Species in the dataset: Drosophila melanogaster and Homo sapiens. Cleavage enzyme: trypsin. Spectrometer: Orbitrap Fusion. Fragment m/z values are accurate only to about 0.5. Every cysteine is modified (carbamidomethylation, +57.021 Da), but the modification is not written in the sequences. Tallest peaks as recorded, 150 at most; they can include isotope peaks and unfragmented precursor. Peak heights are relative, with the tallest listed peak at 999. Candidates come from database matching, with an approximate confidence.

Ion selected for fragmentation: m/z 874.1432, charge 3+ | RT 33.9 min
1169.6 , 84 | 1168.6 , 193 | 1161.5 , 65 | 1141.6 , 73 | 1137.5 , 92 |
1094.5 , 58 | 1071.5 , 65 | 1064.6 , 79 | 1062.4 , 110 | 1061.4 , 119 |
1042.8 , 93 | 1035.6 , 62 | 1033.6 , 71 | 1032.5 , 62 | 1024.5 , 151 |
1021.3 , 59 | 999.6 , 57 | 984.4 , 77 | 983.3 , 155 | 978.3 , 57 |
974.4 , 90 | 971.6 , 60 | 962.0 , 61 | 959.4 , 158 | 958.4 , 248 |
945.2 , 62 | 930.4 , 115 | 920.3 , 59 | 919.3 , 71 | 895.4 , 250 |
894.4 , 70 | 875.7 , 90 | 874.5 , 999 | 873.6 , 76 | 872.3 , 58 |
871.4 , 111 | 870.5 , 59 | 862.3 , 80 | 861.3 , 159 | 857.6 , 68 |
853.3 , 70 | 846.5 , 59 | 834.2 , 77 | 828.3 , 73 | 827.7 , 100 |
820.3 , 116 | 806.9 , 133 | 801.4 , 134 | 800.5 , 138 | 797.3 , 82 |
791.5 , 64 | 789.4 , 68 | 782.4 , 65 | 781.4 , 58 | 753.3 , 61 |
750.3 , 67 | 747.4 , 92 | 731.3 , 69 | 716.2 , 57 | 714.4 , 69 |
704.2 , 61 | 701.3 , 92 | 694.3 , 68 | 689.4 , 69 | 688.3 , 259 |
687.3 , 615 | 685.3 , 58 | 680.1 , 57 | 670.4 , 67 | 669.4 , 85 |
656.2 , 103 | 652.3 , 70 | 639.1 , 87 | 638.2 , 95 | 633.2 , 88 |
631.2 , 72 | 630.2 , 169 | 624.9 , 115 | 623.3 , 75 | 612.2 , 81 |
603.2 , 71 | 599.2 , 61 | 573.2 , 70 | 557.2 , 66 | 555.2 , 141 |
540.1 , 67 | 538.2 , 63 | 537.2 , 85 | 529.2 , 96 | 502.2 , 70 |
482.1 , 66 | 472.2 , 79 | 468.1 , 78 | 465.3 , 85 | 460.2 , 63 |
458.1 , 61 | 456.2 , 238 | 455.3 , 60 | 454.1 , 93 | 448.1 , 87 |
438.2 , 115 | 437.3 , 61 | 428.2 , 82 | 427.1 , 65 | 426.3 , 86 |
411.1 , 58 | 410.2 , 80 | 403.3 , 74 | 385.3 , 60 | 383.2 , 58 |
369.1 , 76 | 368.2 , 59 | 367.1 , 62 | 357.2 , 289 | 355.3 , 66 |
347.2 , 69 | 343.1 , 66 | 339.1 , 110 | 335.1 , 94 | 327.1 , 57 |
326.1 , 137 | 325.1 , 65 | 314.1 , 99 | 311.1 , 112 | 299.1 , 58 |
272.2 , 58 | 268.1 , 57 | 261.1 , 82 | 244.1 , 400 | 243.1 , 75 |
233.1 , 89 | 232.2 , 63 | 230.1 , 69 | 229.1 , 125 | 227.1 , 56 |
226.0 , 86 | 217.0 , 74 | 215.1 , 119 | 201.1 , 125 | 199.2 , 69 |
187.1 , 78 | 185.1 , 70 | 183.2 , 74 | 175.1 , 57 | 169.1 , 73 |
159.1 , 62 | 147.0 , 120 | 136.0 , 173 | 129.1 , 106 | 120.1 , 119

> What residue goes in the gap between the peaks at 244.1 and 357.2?
Measured gap 113.1 versus residue mass 113.1: a match to leucine or isoleucine (L/I).

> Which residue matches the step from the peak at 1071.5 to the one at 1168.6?
Peak-to-peak difference 97.1; matches proline (P), residue mass 97.1.

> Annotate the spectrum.
m/z 147.0: y1
m/z 226.0: b2-H2O
m/z 244.1: b2
m/z 335.1: y3
m/z 339.1: b3-H2O
m/z 357.2: b3
m/z 438.2: b4-H2O
m/z 456.2: b4
m/z 537.2: b5-H2O
m/z 555.2: b5
m/z 656.2: b6
m/z 687.3: y7
m/z 688.3: y7 M+1
m/z 747.4: y15++
m/z 753.3: b7
m/z 871.4: y9
m/z 872.3: y9 M+1
m/z 958.4: y10
m/z 959.4: y10 M+1
m/z 1033.6: y21++
m/z 1071.5: y11
m/z 1168.6: y12
m/z 1169.6: y12 M+1

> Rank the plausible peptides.
ENLVVTPTSVSPNNPLSAIPAALTSK
Probability: 99%
Other candidates: none

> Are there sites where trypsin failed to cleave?
No, none.

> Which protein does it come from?
Simjang, isoform E (simj, M9PF79, Drosophila melanogaster), residues 222 to 247.

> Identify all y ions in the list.
y1, y3, y7, y9, y10, y11, y12, y15 and y21.